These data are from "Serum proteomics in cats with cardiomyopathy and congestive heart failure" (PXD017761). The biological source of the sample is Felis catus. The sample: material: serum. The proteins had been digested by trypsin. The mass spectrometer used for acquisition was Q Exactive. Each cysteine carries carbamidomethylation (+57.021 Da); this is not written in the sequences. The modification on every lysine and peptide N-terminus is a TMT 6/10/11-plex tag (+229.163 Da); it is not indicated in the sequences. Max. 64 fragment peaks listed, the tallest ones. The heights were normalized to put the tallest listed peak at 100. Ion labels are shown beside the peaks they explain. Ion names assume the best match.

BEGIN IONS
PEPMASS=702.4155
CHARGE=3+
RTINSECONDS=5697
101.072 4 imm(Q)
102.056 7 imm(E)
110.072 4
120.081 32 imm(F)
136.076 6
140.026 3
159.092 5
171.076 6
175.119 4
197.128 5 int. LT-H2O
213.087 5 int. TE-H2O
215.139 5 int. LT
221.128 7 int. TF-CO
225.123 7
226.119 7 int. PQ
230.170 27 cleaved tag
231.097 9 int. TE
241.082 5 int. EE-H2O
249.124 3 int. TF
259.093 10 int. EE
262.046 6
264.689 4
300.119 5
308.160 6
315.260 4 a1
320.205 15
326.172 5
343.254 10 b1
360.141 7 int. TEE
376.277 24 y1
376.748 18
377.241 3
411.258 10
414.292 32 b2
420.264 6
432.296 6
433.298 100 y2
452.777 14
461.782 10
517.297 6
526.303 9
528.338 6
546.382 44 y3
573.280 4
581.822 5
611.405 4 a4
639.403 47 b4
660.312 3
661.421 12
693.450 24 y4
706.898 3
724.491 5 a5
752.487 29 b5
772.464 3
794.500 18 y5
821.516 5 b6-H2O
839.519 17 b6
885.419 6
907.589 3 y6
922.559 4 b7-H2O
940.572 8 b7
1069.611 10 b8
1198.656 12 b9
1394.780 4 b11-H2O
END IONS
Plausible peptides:
  IAPQLSTEELTFLGK (confidence 99%)
PTMs: only the fixed ones
Theoretical neutral mass: 2104.2186 Da
Precursor error: +2.9 ppm
Cleavages seen: 13 of 14
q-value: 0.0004
Protein match: Albumin domain-containing protein (AFM, A0ABI7XFI2)
Location: 438-452
Taxon: Felis catus